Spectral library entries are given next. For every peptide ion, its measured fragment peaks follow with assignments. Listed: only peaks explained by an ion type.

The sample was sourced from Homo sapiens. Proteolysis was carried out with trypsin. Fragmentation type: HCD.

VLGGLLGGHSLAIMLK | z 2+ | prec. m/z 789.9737
110.072 / 8 <imm H>
129.102 / 40 <y_1-H2O+>
130.086 / 22 <y_1-NH3+>
147.113 / 34 <y_1+>
185.165 / 16 <a_2+>
201.124 / 5 <int(SL)>
213.160 / 14 <b_2+>
228.135 / 23 <int(LGG)>
260.197 / 27 <y_2+>
299.208 / 6 <a_4+>
327.203 / 27 <b_4+>
341.219 / 17 <int(LGGL)>
391.239 / 38 <y_3+>
412.292 / 39 <a_5+>
440.287 / 32 <b_5+>
504.321 / 16 <y_4+>
525.376 / 24 <a_6+>
535.362 / 5 <b_6-H2O+>
553.372 / 20 <b_6+>
575.357 / 15 <y_5+>
683.899 / 16 <y_14++>
684.402 / 18 <y_14++ iso1>
775.476 / 15 <y_7+>
804.479 / 5 <b_9+>
912.536 / 15 <y_8+>
969.557 / 19 <y_9+>
1026.579 / 100 <y_10+>
1139.671 / 37 <y_11+>
1188.710 / 17 <b_13+>
1319.749 / 17 <b_14+>
1366.784 / 7 <y_14+>
1432.837 / 8 <b_15+>
Confidence: very high, 99%

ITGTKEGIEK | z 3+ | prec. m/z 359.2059
101.108 / 3 <imm K>
102.056 / 18 <imm E>
129.103 / 100 <y_1-H2O+>
130.087 / 41 <y_1-NH3+>
147.113 / 53 <y_1+>
187.145 / 57 <a_2+>
197.129 / 3 <b_2-H2O+>
215.139 / 12 <b_2+>
258.145 / 16 <y_2-H2O+>
276.156 / 7 <y_2+>
352.203 / 3 <y_6++>
402.727 / 3 <y_7++>
431.239 / 15 <y_8++>
446.261 / 8 <y_4+>
472.756 / 9 <y_9-H2O++>
481.761 / 24 <y_9++>
575.306 / 8 <y_5+>
Confidence: very high, 99%

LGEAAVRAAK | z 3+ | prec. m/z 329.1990
102.055 / 26 <imm E>
129.103 / 76 <y_1-H2O+>
130.086 / 59 <y_1-NH3+>
143.118 / 18 <a_2+>
147.113 / 75 <y_1+>
159.077 / 89 <int(GE-CO)>
171.113 / 18 <b_2+>
187.072 / 100 <int(GE)>
200.139 / 4 <y_2-H2O+>
201.125 / 4 <y_2-NH3+>
218.149 / 4 <y_2+>
258.109 / 29 <int(GEA)>
308.201 / 8 <y_6++>
343.720 / 44 <y_7++>
398.252 / 13 <int(AAVR)>
399.234 / 24 <y_8-H2O++>
408.242 / 7 <y_8++>
427.742 / 5 <y_9-H2O++>
436.751 / 66 <y_9++>
445.288 / 13 <y_4+>
544.355 / 35 <y_5+>
615.395 / 66 <y_6+>
686.431 / 86 <y_7+>
Confidence: very high, 99%

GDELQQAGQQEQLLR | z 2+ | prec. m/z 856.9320
129.066 / 7 <int(AG)>
145.061 / 9 <a_2+>
173.056 / 42 <b_2+>
175.119 / 34 <y_1+>
200.103 / 6 <int(QA)>
242.150 / 12 <int(LQ)>
245.077 / 8 <int(DE)>
257.124 / 15 <int(QQ)>
274.104 / 6 <a_3+>
284.087 / 13 <b_3-H2O+>
288.203 / 17 <y_2+>
302.098 / 86 <b_3+>
358.161 / 4 <int(DEL)>
368.156 / 12 <int(QQE-H2O)>
370.208 / 4 <int(LQQ)>
385.183 / 4 <int(QQAG)>
386.166 / 4 <int(QQE)>
387.187 / 13 <a_4+>
397.171 / 7 <b_4-H2O+>
401.286 / 14 <y_3+>
415.182 / 20 <b_4+>
525.227 / 4 <b_5-H2O+>
529.344 / 23 <y_4+>
543.240 / 9 <b_5+>
576.805 / 4 <y_10-H2O++>
640.838 / 15 <y_11-H2O++>
658.387 / 20 <y_5+>
671.297 / 6 <b_6+>
742.331 / 4 <b_7+>
786.446 / 25 <y_6+>
897.473 / 5 <y_7-NH3+>
914.503 / 14 <y_7+>
954.490 / 7 <y_8-NH3+>
971.525 / 94 <y_8+>
1025.528 / 7 <y_9-NH3+>
1042.562 / 100 <y_9+>
1153.598 / 22 <y_10-NH3+>
1170.619 / 77 <y_10+>
1281.652 / 21 <y_11-NH3+>
1298.680 / 39 <y_11+>
Confidence: very high, 99%